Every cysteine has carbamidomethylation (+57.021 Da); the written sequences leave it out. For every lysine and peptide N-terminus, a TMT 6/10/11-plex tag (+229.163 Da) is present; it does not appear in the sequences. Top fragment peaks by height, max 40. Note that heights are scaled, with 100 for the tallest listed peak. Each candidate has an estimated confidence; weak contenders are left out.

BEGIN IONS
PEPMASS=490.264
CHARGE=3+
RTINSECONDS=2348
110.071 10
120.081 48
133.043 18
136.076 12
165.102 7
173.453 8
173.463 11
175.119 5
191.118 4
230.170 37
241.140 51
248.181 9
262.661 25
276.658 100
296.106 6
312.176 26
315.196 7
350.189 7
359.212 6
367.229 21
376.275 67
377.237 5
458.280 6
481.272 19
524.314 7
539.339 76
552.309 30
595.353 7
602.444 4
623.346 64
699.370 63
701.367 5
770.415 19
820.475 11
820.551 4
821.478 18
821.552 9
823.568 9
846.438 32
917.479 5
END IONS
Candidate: HNAAFCYK (99%)
PTMs: only the fixed ones
Formula: C61[13C]8H103N15[15N]2O16S
Explained intensity: 82%
Bond coverage: 7 of 7
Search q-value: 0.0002
From protein: Sorbitol dehydrogenase (SORD, Q00796)
Species: Homo sapiens
Order not shown by the fragments: none
What each peak is: 376.275 -> y1 | 539.339 -> y2 | 699.370 -> y3 | 350.189 -> y3++ | 846.438 -> y4 | 917.479 -> y5 | 367.229 -> b1 | 481.272 -> b2 | 241.140 -> b2++ | 552.309 -> b3 | 276.658 -> b3++ | 623.346 -> b4 | 312.176 -> b4++ | 770.415 -> b5 | 524.314 -> a3 | 595.353 -> a4 | 110.071 -> H immonium | 120.081 -> F immonium | 133.043 -> C(cam) immonium | 136.076 -> Y immonium | 230.170 -> tag ion

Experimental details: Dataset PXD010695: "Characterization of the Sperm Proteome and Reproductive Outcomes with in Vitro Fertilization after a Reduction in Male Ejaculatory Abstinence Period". Sampled organism(s): Homo sapiens. Experimental condition: material: sperm from semen; clinical group: normal. The digest was prepared with trypsin. Instrument: Orbitrap Fusion (fragmentation by HCD).